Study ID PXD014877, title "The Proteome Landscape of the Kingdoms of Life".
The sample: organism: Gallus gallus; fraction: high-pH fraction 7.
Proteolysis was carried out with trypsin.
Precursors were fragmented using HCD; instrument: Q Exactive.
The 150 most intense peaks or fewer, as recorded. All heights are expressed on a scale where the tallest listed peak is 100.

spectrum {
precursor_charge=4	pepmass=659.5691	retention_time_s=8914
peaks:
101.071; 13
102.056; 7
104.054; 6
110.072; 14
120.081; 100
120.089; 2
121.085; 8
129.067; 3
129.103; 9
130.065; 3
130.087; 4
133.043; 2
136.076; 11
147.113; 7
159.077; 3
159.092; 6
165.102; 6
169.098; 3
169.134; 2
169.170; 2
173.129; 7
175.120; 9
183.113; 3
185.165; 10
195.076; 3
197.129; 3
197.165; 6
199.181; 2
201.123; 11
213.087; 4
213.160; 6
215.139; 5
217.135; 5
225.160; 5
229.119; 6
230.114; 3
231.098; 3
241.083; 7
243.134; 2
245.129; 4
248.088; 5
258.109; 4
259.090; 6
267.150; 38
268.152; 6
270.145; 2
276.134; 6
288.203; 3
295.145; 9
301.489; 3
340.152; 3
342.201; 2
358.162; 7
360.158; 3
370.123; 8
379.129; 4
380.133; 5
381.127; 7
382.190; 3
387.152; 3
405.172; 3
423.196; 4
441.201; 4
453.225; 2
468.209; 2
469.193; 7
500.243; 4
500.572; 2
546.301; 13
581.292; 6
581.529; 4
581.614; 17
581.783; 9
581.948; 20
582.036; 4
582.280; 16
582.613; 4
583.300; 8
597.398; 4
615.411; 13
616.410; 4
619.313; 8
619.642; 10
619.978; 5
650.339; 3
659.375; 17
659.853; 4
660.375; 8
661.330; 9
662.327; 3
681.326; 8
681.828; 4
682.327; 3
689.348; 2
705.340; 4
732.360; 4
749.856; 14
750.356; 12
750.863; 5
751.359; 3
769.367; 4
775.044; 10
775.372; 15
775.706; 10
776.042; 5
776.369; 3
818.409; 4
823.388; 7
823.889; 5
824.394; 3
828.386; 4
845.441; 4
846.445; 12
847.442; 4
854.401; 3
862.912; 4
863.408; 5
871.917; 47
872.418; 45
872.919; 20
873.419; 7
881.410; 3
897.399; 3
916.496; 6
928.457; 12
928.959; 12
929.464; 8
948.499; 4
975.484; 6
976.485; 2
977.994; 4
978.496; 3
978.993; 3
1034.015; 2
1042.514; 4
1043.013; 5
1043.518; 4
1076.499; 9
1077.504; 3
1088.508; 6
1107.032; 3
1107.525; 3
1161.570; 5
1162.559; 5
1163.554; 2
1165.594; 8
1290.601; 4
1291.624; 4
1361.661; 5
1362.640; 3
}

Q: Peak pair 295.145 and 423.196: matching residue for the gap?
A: The gap comes to 128.051. The residue that fits is glutamine (Q), residue mass 128.059.

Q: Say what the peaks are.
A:
175.120 y1
546.301 y5
661.330 y6
846.445 y7
975.484 y8
1161.570 y9
581.292 y9++
1290.601 y10
1361.661 y11
681.326 y11++
749.856 y12++
500.243 y12+++
823.388 y13++
871.917 y14++
581.614 y14+++
928.457 y15++
619.313 y15+++
977.994 y16++
1042.514 y17++
1107.032 y18++
295.145 b2
423.196 b3
245.129 y2-NH3
862.912 y14-H2O++
863.408 y14-NH3++
1162.559 y19-NH3++
267.150 a2
185.165 VL-CO internal
201.123 EV-CO internal
213.160 VL internal
229.119 EV internal
230.114 QE-CO internal
258.109 QE internal
276.134 FQ internal
340.152 EEV-H2O internal
342.201 EVL internal
358.162 EEV internal
382.190 PFH internal
387.152 QEE internal
453.225 PFHA internal
101.071 imm Q
102.056 imm E
110.072 imm H
120.081 imm F
159.092 imm W
121.085 imm F M+1
268.152 a2 M+1
581.948 y14+++ M+1
582.280 y14+++ M+2
582.613 y14+++ M+3
619.642 y15+++ M+1
619.978 y15+++ M+2
681.828 y11++ M+1
682.327 y11++ M+2
750.356 y12++ M+1
750.863 y12++ M+2
751.359 y12++ M+3
823.889 y13++ M+1
824.394 y13++ M+2
847.442 y7 M+1
872.418 y14++ M+1
872.919 y14++ M+2
873.419 y14++ M+3
928.959 y15++ M+1
929.464 y15++ M+2
976.485 y8 M+1
978.496 y16++ M+1
978.993 y16++ M+2
1043.013 y17++ M+1
1043.518 y17++ M+2
1107.525 y18++ M+1

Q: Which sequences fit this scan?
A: FFQEEVLPFHAEWEK[+57.0215]DGQVSR (0.90)

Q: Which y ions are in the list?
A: y1, y5, y6, y7, y8, y9, y10, y11, y12, y13, y14, y15, y16, y17 and y18.